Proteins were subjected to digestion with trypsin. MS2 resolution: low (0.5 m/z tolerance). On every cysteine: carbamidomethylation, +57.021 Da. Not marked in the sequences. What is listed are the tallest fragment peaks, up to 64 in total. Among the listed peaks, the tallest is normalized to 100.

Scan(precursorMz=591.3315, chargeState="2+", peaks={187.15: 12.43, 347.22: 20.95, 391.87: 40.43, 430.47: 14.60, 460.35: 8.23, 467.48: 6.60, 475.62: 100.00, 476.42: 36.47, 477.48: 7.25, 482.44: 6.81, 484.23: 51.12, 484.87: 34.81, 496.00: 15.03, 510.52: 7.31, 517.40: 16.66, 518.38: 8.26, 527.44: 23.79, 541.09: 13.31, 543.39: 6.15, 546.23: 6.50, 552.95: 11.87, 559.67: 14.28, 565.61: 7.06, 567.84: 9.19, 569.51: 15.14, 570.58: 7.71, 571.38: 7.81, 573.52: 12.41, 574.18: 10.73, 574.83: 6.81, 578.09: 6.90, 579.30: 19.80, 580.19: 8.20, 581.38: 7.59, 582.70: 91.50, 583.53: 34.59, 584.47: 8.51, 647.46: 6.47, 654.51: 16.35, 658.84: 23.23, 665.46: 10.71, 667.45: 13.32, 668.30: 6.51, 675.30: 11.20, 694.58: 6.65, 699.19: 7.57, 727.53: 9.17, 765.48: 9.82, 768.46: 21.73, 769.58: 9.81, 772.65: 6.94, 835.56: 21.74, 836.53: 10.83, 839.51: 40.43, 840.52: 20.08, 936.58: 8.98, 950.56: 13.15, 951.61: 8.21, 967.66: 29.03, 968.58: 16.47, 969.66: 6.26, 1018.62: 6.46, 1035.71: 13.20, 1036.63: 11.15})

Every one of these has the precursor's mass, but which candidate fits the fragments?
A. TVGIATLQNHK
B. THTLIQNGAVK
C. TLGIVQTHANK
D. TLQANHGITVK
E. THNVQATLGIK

D

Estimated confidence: 99%
Explained peaks: 187.15 [a2], 347.22 [y3], 460.35 [y4], 484.23 [y9++], 510.52 [b5-H2O], 517.40 [y5], 541.09 [y10++], 582.70 [prec-H2O++], 647.46 [b6-H2O], 654.51 [y6], 665.46 [b6], 768.46 [y7], 769.58 [y7 13C], 835.56 [b8], 836.53 [b8 13C], 839.51 [y8], 840.52 [y8 13C], 936.58 [b9], 950.56 [y9-NH3], 951.61 [y9-NH3 13C], 967.66 [y9], 968.58 [y9 13C], 1018.62 [b10-NH3], 1035.71 [b10]